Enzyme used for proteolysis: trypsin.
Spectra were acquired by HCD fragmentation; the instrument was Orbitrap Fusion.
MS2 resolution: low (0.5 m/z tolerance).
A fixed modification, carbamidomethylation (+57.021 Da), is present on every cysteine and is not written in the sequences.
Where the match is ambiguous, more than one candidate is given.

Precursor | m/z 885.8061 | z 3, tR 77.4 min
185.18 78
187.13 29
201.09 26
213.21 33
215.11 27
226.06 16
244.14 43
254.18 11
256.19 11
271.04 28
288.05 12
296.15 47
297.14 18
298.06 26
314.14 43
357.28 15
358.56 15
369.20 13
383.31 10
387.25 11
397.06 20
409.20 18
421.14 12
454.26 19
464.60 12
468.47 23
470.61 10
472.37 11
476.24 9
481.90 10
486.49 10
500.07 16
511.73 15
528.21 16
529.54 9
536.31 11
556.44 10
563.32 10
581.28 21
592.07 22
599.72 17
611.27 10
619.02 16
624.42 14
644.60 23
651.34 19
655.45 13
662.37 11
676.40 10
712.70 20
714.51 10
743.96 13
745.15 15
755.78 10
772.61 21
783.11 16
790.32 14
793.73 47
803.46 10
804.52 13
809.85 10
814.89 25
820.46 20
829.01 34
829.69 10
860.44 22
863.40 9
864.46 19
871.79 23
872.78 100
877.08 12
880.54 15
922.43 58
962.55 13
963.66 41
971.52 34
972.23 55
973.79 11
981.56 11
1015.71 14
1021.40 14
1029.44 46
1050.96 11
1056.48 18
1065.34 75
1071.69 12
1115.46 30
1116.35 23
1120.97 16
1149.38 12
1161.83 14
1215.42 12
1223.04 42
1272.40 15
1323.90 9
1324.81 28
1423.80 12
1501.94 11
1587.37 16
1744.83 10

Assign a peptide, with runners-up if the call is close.
* LVTLTADVVSAYVSNNHVQSAELPK [confident, 99%]

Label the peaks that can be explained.
185.18 a(2) | 213.21 b(2) | 244.14 y(2) | 296.15 b(3)-H2O | 314.14 b(3) | 357.28 y(3) | 409.20 b(4)-H2O | 486.49 y(4) | 528.21 b(5) | 529.54 y(14)³⁺ | 619.02 y(11)²⁺ | 662.37 y(12)²⁺ | 714.51 b(7) | 743.96 y(21)³⁺ | 772.61 y(7) | 793.73 y(14)²⁺ | 829.01 y(15)²⁺ | 872.78 y(16)²⁺ | 922.43 y(17)²⁺ | 971.52 y(18)²⁺ | 981.56 b(10)-H2O | 1029.44 y(19)²⁺ | 1115.46 y(21)²⁺

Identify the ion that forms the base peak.
The peak at m/z 872.78 is assigned to y(16)²⁺, which represents the last 16 residues (SAYVSNNHVQSAELPK), charge 2+.

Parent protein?
MucR family transcriptional regulator (BK022_13620, A0A1S1P548), residues 13 to 37.